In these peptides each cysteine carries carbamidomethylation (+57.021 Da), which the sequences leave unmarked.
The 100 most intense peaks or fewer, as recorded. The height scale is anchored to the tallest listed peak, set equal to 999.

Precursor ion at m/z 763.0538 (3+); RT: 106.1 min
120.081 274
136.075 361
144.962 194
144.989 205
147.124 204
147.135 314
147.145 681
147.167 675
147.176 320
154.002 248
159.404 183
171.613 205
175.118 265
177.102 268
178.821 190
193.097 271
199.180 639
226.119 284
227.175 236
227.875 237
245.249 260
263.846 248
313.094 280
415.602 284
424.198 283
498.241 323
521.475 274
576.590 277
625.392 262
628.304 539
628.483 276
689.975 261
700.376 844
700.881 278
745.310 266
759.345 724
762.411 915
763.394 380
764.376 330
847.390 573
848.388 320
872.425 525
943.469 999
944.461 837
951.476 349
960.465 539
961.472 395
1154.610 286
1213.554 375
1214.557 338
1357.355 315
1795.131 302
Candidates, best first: {"IIGIDLGTTNSCVAIMD(-h2o)GTTPR": "15%", "IIGIDLGTTNSCVAIMDGT(-h2o)TPR": "10%", "IIGIDLGTTNSCVAIMDGTT(-h2o)PR": "10%"}
Ion assignments (best match):
* 175.118 = y1
* 628.304 = y6
* 759.345 = y7
* 872.425 = y8
* 943.469 = y9
* 227.175 = b2
* 625.392 = b6
* 199.180 = a2

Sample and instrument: The protein sample was treated with trypsin for digestion. Spectra from Orbitrap Fusion Lumos.